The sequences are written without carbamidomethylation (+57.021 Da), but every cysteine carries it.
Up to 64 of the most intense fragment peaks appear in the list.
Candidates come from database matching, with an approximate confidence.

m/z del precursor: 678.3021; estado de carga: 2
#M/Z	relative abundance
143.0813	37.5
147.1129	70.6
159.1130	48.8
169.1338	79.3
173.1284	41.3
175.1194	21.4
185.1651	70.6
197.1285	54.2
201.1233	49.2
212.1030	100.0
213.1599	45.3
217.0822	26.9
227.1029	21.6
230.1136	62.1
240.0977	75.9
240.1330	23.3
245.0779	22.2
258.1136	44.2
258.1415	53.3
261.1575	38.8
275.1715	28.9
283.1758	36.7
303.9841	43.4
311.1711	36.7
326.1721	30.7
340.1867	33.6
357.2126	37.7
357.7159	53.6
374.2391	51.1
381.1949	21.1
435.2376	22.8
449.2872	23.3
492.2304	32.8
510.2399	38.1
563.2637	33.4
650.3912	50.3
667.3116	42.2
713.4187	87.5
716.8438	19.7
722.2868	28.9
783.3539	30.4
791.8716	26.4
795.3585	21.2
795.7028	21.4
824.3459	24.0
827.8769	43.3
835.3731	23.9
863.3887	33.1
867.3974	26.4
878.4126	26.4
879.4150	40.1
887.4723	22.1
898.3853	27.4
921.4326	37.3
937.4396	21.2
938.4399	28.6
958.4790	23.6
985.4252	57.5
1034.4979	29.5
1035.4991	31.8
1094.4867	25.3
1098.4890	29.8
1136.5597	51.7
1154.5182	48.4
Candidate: EQLSDM(ox)MMLNK
Chance of being right: 40%
Alternatives: EQLSDMM(ox)MLNK (30%); EQLSDMMM(ox)LNK (25%)
Species: Bos taurus | Precursor neutral mass: 1354.590 Da
Fragment ions for the leading candidate:
147.1129 y1
230.1136 a2
240.0977 b2-H2O
258.1136 b2
261.1575 y2
357.2126 y3-NH3
374.2391 y3
783.3539 y6
898.3853 y7
985.4252 y8
1034.4979 y9-CH4SO
1035.4991 y9-CH4SO M+1
1098.4890 y9

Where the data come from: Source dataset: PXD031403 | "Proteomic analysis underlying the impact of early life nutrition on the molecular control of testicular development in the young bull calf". Species of origin: Bos taurus. Sample details: material: testes parenchyma. Digestion protease: trypsin. Acquisition details: instrument Q Exactive, fragmentation HCD.